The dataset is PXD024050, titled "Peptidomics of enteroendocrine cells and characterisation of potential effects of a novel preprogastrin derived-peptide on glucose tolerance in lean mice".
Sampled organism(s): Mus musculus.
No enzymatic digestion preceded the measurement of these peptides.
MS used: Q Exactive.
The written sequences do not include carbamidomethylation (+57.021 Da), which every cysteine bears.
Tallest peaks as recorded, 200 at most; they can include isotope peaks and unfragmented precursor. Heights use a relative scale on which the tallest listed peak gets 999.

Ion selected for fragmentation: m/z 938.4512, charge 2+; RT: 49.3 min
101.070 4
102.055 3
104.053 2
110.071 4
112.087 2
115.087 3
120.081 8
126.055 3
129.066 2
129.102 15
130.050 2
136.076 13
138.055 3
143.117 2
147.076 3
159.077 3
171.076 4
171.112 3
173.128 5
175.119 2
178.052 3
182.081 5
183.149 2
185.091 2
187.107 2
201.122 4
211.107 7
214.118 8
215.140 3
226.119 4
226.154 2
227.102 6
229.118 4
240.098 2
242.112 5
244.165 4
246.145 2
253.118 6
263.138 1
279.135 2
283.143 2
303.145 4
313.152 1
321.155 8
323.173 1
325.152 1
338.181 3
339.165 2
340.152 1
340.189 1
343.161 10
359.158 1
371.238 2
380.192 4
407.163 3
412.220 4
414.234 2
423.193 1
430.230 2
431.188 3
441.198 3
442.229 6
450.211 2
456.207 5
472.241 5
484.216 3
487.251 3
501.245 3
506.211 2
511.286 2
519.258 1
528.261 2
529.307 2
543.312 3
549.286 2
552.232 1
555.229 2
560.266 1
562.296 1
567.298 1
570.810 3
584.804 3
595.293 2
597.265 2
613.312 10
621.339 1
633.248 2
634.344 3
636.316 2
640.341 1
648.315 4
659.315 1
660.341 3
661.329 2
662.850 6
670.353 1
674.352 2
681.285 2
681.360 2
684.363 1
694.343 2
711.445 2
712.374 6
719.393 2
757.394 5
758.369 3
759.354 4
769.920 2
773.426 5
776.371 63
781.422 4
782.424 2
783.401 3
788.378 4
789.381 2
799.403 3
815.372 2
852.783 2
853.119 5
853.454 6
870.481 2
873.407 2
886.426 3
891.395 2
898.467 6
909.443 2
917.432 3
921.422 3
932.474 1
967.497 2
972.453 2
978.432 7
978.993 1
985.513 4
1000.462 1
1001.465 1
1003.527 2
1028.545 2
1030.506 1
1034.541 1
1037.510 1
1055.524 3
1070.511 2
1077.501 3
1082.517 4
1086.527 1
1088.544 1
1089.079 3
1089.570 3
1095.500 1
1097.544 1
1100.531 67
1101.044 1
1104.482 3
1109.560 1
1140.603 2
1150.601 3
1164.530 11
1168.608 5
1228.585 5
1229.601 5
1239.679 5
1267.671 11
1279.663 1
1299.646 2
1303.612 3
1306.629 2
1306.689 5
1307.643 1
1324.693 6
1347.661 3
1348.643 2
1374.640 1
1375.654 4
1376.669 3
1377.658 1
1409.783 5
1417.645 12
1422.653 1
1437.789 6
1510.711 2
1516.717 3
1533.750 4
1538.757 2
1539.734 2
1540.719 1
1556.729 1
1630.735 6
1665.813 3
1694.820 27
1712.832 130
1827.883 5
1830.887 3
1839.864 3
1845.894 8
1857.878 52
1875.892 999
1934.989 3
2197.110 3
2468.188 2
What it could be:
- (ac)-SVNVNRSVSDQFYRY	0.90
Modifications: acetylation on the N-terminus
Formula: C82H122N24O27
Precursor mass error: -1.7 ppm
Intensity explained: 69%
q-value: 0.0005
From protein: Eukaryotic translation initiation factor 5 (Eif5, P59325)
Peak identities: y1 (182.08), y2 (338.18), y3 (501.25), y4 (648.32), y5 (776.37), y6 (891.40), y7 (978.43), y8 (1077.50), y9 (1164.53), y12 (1533.75), b1 (130.05), b2 (229.12), b3 (343.16), b4 (442.23), b6 (712.37), b7 (799.40), b8 (898.47), b9 (985.51), b10 (1100.53), b11 (1228.59), b12 (1375.65), b14 (1694.82), y2-NH3 (321.16), y3-NH3 (484.22), y10-NH3 (1303.61), y11-NH3 (1417.65), y12-NH3 (1516.72), y12-H2O²⁺ (758.37), b2-H2O (211.11), b3-H2O (325.15), b9-H2O (967.50), b10-H2O (1082.52), a1 (102.06), a2 (201.12), a4 (414.23), a8 (870.48), a12 (1347.66), precursor (1875.89), immonium Q (101.07), immonium R-NH3 (112.09), immonium F (120.08), immonium Y (136.08), b12 M+1 (1376.67)